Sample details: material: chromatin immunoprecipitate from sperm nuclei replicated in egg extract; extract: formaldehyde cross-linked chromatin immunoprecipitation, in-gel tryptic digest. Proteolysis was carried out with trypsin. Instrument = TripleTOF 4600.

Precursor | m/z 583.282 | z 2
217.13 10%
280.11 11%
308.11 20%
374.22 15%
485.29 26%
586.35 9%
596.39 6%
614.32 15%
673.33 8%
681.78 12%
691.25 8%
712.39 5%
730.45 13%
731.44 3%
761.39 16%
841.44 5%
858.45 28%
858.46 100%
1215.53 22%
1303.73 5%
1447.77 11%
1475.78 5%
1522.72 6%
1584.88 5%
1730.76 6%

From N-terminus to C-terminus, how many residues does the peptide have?
A total of 9 residues.

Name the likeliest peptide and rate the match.
FC(+57.02)PFEPNVR
Chance of being right: 99%
Other contenders: none close

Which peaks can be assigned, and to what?
280.11 a2, 308.11 b2, 485.29 y4, 614.32 y5, 761.39 y6, 858.45 y7